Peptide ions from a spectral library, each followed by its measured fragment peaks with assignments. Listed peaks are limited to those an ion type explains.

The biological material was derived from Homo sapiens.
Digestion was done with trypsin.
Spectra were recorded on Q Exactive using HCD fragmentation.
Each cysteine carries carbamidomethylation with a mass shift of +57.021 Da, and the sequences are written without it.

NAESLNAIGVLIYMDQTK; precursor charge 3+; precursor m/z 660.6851
* [136.08, 327] Imm-Y
* [158.09, 233] a2
* [186.09, 346] b2
* [199.18, 254] int LI-CO
* [201.13, 138] int SL
* [227.18, 104] int LI
* [491.25, 346] y4
* [622.29, 501] y5
* [629.29, 108] b6
* [683.30, 143] b7-NH3
* [700.33, 346] b7
* [785.36, 999] y6
* [870.43, 166] b9
* [898.44, 632] y7
* [969.50, 181] b10
* [1011.53, 433] y8
* [1167.61, 313] y10
Match probability: 99%

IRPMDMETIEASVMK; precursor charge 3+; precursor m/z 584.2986
* [129.10, 999] y1-H2O
* [130.09, 241] y1-NH3
* [147.11, 618] y1
* [175.12, 211] b3-H2O^2
* [253.17, 173] b2-NH3
* [270.20, 157] b2
* [278.16, 239] y2
* [535.29, 292] y5
* [613.32, 787] b5
* [646.32, 164] y6-H2O
* [664.34, 705] y6
* [744.37, 387] b6
* [777.41, 264] y7
* [873.39, 318] b7
* [878.46, 259] y8
* [956.45, 303] b8-H2O
* [957.44, 180] b8-NH3
* [974.43, 235] b8
Match probability: 99%

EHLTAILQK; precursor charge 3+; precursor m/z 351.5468
* [74.06, 32] y1^2
* [84.05, 53] Imm-E-H2O
* [84.08, 96] Imm-K-NH3
* [86.10, 999] Imm-L/I
* [101.07, 29] Imm-Q
* [102.06, 23] a1
* [110.07, 64] Imm-H
* [129.10, 138] y1-H2O
* [130.09, 54] y1-NH3
* [147.11, 119] y1
* [249.10, 42] b2-H2O
* [257.16, 33] y2-H2O
* [258.15, 66] y2-NH3
* [267.11, 44] b2
* [275.18, 28] y2
* [380.19, 53] b3
* [388.26, 108] y3
* [463.23, 38] b4-H2O
* [481.25, 29] b4
* [501.34, 23] y4
* [534.27, 59] b5-H2O
* [552.29, 34] b5
Match probability: 99%

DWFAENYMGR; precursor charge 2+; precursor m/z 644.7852
* [102.06, 286] Imm-E
* [104.05, 144] Imm-M
* [120.08, 999] Imm-F
* [136.08, 901] Imm-Y
* [158.09, 104] y1-NH3
* [175.12, 323] y1
* [232.14, 97] y2
* [274.12, 697] a2
* [284.10, 189] b2-H2O
* [302.12, 609] b2
* [363.18, 96] y3
* [640.30, 222] y5
* [769.33, 295] y6
* [840.38, 603] y7
* [987.45, 689] y8
Match probability: 99%